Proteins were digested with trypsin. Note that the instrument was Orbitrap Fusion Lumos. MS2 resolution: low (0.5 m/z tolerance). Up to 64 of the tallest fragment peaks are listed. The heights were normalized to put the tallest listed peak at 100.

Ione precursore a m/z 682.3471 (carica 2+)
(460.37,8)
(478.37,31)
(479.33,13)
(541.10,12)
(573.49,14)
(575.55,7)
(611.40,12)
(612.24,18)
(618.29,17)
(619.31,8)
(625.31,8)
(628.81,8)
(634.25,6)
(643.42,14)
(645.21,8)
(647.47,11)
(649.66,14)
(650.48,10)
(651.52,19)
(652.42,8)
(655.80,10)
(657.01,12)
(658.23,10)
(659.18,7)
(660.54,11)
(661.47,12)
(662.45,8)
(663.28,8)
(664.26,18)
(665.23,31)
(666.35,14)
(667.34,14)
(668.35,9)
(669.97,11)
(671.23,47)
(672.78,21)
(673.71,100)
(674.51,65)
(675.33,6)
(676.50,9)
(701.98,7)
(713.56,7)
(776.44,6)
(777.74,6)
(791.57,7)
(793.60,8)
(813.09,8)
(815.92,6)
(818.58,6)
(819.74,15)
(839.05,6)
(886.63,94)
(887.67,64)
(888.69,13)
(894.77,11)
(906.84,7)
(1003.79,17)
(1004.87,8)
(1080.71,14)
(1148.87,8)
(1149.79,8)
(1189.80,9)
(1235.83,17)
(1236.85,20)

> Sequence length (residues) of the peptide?
Residues: 12.

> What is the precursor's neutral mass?
That works out to 1362.680 Da: (m/z − 1.00728) × 2.

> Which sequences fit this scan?
KSFDPITVDADR
Certainty: 0.99
Next best: none close

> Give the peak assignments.
y6 (676.50); y8 (886.63); y10 (1148.87); y11 (1235.83); b4 (478.37); b9 (1003.79); b11 (1189.80); b4-H2O (460.37); a6 (660.54); prec-H2O++ (673.71); b4 iso1 (479.33); y8 iso1 (887.67); b9 iso1 (1004.87)

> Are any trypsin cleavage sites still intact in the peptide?
1 altogether: after K1.